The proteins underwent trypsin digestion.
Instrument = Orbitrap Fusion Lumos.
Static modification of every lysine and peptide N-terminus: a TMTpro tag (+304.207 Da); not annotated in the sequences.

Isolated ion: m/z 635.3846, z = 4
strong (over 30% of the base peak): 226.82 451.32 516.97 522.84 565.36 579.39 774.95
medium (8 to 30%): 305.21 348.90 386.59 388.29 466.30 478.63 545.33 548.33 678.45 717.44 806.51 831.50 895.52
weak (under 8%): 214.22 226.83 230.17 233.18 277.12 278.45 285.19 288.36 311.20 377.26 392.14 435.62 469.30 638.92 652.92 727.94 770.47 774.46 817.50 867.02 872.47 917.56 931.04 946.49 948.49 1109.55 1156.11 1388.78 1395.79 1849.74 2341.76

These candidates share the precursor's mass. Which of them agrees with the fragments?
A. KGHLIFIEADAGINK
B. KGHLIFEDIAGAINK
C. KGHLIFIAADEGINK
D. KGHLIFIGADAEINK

The answer is B, KGHLIFEDIAGAINK. Series b and y, matched ions: 14 for A, 20 for B, 12 for C and 12 for D.

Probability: 99%
Peak identities:
277.12 internal FE
305.21 intact tag
311.20 b3(3+)
348.90 b4(3+)
386.59 b5(3+)
392.14 internal FED
435.62 b6(3+)
451.32 y1
466.30 b3(2+)
478.63 b7(3+)
516.97 b8(3+)
522.84 b4(2+)
548.33 y2-NH3
565.36 y2
579.39 b5(2+)
652.92 b6(2+)
678.45 y3
717.44 b7(2+)
774.95 b8(2+)
806.51 y5
831.50 b9(2+)
867.02 b10(2+)
895.52 b11(2+)
931.04 b12(2+)